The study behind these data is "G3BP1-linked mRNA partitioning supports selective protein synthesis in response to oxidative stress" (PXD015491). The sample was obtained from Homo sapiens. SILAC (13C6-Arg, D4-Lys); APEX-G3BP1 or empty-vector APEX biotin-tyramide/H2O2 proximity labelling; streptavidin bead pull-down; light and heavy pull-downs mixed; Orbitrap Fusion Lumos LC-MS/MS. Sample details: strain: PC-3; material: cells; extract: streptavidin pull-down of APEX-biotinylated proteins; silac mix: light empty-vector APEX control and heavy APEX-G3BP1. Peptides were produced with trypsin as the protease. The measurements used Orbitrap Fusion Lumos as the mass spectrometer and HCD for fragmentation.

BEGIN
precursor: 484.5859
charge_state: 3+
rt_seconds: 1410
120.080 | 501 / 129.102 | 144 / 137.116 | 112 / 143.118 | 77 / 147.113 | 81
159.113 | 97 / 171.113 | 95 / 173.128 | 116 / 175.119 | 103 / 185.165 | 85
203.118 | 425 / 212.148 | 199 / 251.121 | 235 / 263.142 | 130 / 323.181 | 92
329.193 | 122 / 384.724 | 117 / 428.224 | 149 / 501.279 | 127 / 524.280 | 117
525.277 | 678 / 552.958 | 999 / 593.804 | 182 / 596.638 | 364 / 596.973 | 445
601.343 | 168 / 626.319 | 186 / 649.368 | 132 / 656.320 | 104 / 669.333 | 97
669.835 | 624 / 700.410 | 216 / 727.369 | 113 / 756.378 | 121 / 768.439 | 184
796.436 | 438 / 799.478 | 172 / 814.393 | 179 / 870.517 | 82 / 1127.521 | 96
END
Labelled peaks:
212.148  y2 +GK[Label:13C(6)15N(2)]
428.224  y4 +SE
525.277  y5 +P
263.142  y5^2
656.320  y6 +M
626.319  y11^2
669.835  y12^2 +S
649.368  b6
796.436  b7 +F
137.116  y1-H2O
323.181  y3-H2O
173.128  a2
768.439  a7
120.080  F immonium
Sequences that fit: {"ISNR[Label:13C(6)15N(4)]PAFMPSEGK[Label:13C(6)15N(2)]": "about even, 50%", "LSNR[Label:13C(6)15N(4)]PAFMPSEGK[Label:13C(6)15N(2)]": "about even, 50%"}